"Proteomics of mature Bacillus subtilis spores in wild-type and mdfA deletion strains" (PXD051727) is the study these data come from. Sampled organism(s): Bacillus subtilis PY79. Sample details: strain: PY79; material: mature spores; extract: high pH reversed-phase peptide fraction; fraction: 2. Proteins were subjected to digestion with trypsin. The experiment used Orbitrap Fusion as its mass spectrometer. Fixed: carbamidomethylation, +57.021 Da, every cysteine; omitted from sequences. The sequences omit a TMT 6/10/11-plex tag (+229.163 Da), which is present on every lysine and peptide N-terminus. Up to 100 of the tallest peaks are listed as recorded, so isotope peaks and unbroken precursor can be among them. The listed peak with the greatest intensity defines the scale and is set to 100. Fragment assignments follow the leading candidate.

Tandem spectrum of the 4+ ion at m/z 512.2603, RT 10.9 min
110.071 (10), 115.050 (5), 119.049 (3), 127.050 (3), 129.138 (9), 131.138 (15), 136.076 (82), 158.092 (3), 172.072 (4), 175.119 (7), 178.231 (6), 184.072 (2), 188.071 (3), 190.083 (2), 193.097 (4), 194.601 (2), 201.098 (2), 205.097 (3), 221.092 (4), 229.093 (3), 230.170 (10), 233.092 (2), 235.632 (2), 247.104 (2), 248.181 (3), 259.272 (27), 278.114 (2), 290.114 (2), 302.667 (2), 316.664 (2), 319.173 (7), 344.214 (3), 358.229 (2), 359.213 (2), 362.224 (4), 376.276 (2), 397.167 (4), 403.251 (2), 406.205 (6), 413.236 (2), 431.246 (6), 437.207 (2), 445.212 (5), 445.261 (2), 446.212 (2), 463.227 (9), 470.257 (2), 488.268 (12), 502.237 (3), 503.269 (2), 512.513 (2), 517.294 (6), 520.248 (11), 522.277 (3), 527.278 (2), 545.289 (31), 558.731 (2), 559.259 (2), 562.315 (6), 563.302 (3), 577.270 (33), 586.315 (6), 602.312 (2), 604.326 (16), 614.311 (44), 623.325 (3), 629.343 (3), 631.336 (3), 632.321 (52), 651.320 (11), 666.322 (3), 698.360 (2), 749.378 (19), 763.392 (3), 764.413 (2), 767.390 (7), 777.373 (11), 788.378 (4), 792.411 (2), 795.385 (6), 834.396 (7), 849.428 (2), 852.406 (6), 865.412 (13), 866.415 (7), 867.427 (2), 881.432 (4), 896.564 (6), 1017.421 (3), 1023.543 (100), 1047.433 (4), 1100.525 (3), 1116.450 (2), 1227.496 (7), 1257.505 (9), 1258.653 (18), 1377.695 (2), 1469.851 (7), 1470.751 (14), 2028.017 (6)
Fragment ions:
110.071 → imm(H)
129.138 → reporter ion
131.138 → reporter ion
136.076 → imm(Y)
230.170 → cleaved tag
359.213 → b1
376.276 → y1
522.277 → b2
586.315 → y7++
623.325 → a3
651.320 → b3
698.360 → y9++
788.378 → b4
896.564 → y5
1258.653 → y8
1377.695 → y9-H2O
What it could be:
1) EYEHSCDNLHRK [confident, 99%]
Calculated mass: 2045.0155 Da
Precursor mass error: -1.6 ppm
Bond coverage: 7 of 11
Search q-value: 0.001
Source protein: UPF0111 protein YkaA (ykaA, O34454)
Taxon: Bacillus subtilis
Observed mass: 2045.012 Da
Order not fixed by the main ion series: C6-D7, N8-R11